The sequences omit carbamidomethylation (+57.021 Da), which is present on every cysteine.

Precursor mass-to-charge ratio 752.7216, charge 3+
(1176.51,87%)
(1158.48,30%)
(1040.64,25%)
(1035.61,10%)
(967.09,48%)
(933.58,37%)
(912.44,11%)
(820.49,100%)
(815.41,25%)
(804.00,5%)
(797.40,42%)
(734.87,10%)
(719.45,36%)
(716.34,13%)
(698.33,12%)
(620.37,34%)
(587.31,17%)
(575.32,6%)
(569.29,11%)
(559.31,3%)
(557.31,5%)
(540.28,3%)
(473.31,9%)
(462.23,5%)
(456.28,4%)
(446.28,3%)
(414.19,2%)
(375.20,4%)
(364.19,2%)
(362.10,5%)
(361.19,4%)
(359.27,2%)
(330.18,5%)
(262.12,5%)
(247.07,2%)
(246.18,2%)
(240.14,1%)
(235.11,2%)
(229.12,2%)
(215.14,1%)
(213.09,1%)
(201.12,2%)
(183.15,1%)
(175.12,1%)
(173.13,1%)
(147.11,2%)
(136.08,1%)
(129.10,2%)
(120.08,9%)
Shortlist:
#1 ETEKVEVMDDFLTVFNIVK, probability 99%
Elemental formula: C102H162N22O33S
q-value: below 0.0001
Residues the ladder does not order: E1-V5, M8-D10
Ions assigned:
- immonium F, 120.08
- y1-H2O, 129.10
- y1, 147.11
- internal-TV-CO, 173.13
- internal-TV, 201.12
- b2-H2O, 213.09
- internal-LT, 215.14
- internal-VE, 229.12
- y2, 246.18
- internal-MD, 247.07
- internal-FN, 262.12
- y3, 359.27
- internal-VFN, 361.19
- internal-MDD, 362.10
- internal-FNI, 375.20
- y4-NH3, 456.28
- internal-TVFN, 462.23
- y4, 473.31
- a5, 559.31
- b5-H2O, 569.29
- b5, 587.31
- y5, 620.37
- b6-H2O, 698.33
- b6, 716.34
- y6, 719.45
- b7-H2O, 797.40
- b7, 815.41
- y7, 820.49
- y8, 933.58
- b10, 1176.51

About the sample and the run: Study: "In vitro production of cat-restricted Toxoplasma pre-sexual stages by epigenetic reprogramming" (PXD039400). The study covers Homo sapiens and Toxoplasma gondii RH. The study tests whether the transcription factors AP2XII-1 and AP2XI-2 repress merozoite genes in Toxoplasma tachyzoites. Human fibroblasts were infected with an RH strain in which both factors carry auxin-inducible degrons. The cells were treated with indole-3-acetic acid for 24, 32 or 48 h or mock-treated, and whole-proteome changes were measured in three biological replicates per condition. Sample details: strain: RH AP2XII-1 mAID / AP2XI-2 mAID; material: infected human foreskin fibroblast cells; genotype: AP2XII-1 and AP2XI-2 conditional double knockdown (auxin-inducible degron); treatment: indole-3-acetic acid (AP2 depletion); time: 48 h; medium: DMEM with 10% fetal bovine serum. Proteins were proteolysed with trypsin. The instrument was Q Exactive HF.